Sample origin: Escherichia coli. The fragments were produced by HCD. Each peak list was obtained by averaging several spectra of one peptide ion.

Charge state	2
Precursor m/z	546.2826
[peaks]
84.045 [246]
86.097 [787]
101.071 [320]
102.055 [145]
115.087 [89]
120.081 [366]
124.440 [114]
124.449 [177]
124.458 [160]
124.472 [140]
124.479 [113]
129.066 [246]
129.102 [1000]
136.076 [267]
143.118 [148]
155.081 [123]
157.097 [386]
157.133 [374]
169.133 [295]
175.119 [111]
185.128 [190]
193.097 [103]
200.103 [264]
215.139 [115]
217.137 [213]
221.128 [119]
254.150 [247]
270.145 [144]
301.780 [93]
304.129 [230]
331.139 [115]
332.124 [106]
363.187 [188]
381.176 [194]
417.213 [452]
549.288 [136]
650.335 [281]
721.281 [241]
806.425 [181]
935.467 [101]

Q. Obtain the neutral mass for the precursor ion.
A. 1090.551 Da, obtained as 2 × (m/z − 1.00728).

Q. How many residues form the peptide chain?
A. Length: 11 residues.

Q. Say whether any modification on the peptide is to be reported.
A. Yes (methylation on D10).

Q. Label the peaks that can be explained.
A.
129.102 a2
157.097 b2
650.335 y6
84.045 imm E-H2O
363.187 y3
806.425 y8
102.055 imm E
549.288 y5
935.467 y9

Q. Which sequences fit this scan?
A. GVEGVTSVSD[+14.0157]K
Probability: 0.95
Also possible: GVEGVTSVSDK[+14.0157] - 0.05
Positional isomers that this scan does not fully resolve.

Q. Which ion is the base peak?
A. That peak, m/z 129.102, is a2: the first 2 residues (GV), charge 1+, minus CO.

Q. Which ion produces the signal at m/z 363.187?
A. At m/z 363.187: y3, corresponding to the last 3 residues (SDK), charge 1+.

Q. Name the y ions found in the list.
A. y3, y5, y6, y8 and y9.

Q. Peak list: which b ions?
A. b2.